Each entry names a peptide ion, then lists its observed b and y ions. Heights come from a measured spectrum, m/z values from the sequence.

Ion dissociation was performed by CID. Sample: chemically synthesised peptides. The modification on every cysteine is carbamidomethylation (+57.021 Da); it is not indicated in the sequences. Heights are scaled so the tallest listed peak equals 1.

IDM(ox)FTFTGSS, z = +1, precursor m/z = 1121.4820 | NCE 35
mz=498.22 int=0.07 "y5"
mz=523.22 int=0.07 "b4"
mz=599.27 int=0.17 "y6"
mz=624.27 int=0.19 "b5"
mz=746.34 int=0.19 "y7"
mz=771.34 int=1.00 "b6"
mz=872.39 int=0.63 "b7"
mz=893.37 int=0.34 "y8"
mz=929.41 int=0.66 "b8"
mz=1008.40 int=0.05 "y9"
mz=1016.44 int=0.88 "b9"

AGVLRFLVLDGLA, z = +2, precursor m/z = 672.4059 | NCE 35
mz=228.13 int=0.04 "b3"
mz=260.16 int=0.04 "y3"
mz=322.70 int=0.01 "b6^2"
mz=341.22 int=0.02 "b4"
mz=375.19 int=0.06 "y4"
mz=379.24 int=0.02 "b7^2"
mz=428.77 int=0.02 "b8^2"
mz=485.32 int=0.05 "b9^2"
mz=488.27 int=0.21 "y5"
mz=497.32 int=0.05 "b5"
mz=502.30 int=0.05 "y9^2"
mz=542.83 int=0.25 "b10^2"
mz=558.84 int=0.09 "y10^2"
mz=571.34 int=0.39 "b11^2"
mz=587.34 int=0.20 "y6"
mz=608.38 int=0.25 "y11^2"
mz=627.88 int=0.43 "b12^2"
mz=636.89 int=0.11 "y12^2"
mz=644.39 int=1.00 "b6"
mz=700.42 int=0.06 "y7"
mz=757.47 int=0.31 "b7"
mz=847.49 int=0.10 "y8"
mz=856.54 int=0.40 "b8"
mz=969.62 int=0.25 "b9"
mz=1003.59 int=0.04 "y9"
mz=1084.65 int=0.15 "b10"
mz=1116.68 int=0.04 "y10"
mz=1141.67 int=0.16 "b11"
mz=1215.75 int=0.04 "y11"

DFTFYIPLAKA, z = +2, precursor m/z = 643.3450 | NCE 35
mz=218.15 int=0.06 "y2"
mz=289.19 int=0.02 "y3"
mz=364.15 int=0.13 "b3"
mz=388.24 int=0.06 "y7^2"
mz=461.77 int=0.01 "y8^2"
mz=499.32 int=0.51 "y5"
mz=511.22 int=0.17 "b4"
mz=512.30 int=0.81 "y9^2"
mz=585.83 int=0.26 "y10^2"
mz=598.82 int=1.00 "b10^2"
mz=612.41 int=0.51 "y6"
mz=674.28 int=0.17 "b5"
mz=775.47 int=0.37 "y7"
mz=787.37 int=0.47 "b6"
mz=884.42 int=0.02 "b7"
mz=922.54 int=0.27 "y8"
mz=997.50 int=0.05 "b8"
mz=1068.54 int=0.26 "b9"

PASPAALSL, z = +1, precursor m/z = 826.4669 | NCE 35
mz=256.13 int=0.05 "b3"
mz=353.18 int=0.22 "b4"
mz=424.22 int=0.10 "b5"
mz=495.26 int=0.34 "b6"
mz=571.34 int=0.67 "y6"
mz=608.34 int=1.00 "b7"
mz=658.38 int=0.25 "y7"
mz=695.37 int=0.46 "b8"